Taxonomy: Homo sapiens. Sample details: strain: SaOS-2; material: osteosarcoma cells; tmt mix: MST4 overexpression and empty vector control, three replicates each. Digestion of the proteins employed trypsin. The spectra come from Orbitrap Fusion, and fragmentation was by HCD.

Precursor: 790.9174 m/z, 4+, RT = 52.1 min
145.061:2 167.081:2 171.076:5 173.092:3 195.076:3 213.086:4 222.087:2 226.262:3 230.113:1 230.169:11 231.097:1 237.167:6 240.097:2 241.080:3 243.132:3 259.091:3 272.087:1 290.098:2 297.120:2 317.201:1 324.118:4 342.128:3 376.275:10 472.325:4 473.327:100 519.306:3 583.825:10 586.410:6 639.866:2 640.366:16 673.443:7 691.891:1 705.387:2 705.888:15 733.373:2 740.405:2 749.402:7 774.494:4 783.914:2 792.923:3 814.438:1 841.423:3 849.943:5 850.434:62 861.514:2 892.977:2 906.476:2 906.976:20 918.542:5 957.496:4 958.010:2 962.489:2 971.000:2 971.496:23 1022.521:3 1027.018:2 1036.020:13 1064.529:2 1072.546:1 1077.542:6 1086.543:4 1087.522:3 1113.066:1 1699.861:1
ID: [TMT6plex]-SFSK[TMT6plex]EELMSSDLEETAGSTSIPK[TMT6plex], probability 0.99
Molecular formula: C128[13C]12H229N28[15N]3O48S
Calculated mass: 3159.6466 Da
Mass error: -1.9 ppm
Matched intensity: 86%
Backbone bonds with an ion: 19 of 22
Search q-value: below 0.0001
Neutral mass: 3159.640 Da
Stretches of unproven order: F2-E5
Interpreted peaks:
145.061	internal-GS
173.092	internal-TA
213.086	internal-ET-H2O
230.113	internal-TAG
230.169	tag ion
231.097	internal-ET
237.167	y2++
241.080	internal-EE-H2O
243.132	internal-EL
259.091	internal-EE
272.087	internal-SSD-H2O
290.098	internal-SSD
317.201	b1+
376.275	y1+
473.327	y2+
519.306	b5++
583.825	b6++
586.410	y3+
640.366	b7++
673.443	y4+
705.888	b8++
740.405	b9-H2O++
749.402	b9++
774.494	y5+
783.914	b10-H2O++
792.923	b10++
841.423	b11-H2O++
850.434	b11++
861.514	y6+
906.976	b12++
918.542	y7+
962.489	b13-H2O++
971.496	b13++
1027.018	b14-H2O++
1036.020	b14++
1077.542	b15-H2O++
1086.543	b15++
1699.861	b11+